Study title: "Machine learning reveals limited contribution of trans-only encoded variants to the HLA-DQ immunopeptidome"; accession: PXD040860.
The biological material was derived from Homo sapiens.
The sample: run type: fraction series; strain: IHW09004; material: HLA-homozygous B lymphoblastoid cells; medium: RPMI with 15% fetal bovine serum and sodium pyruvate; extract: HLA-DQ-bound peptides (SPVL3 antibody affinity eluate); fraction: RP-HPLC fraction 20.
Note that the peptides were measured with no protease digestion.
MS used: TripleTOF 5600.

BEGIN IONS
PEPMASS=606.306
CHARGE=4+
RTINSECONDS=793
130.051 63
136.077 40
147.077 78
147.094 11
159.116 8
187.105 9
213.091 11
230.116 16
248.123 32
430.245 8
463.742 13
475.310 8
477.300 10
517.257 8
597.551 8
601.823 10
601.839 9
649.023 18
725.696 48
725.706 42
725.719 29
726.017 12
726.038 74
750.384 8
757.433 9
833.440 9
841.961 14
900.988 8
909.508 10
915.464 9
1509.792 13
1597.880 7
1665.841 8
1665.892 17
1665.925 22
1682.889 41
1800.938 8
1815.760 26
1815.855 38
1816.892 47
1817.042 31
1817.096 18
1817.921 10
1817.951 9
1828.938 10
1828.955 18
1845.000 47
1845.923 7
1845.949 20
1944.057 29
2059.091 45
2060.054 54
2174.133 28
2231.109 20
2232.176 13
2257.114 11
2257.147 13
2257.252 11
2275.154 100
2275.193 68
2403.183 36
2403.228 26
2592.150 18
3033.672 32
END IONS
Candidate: SVSRPGRGEPRFISVGYVDDTQ (confidence 90%)
Formula: C104H164N32O35
Calculated mass: 2421.2037 Da
Bonds covered: 9 of 21
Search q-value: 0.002
Assignments: {"130.051": "y1-NH3", "136.077": "Y immonium", "147.077": "y1", "187.105": "b2", "230.116": "y2-H2O", "248.123": "y2", "430.245": "b4", "463.742": "b9++", "649.023": "b18+++", "725.706": "b20+++", "726.038": "b20+++ M+1", "833.440": "b16-NH3++", "841.961": "b16++", "1509.792": "b14-NH3", "1665.892": "b16-NH3", "1682.889": "b16", "1828.938": "b17-NH3", "1845.949": "b17", "2060.054": "b19"}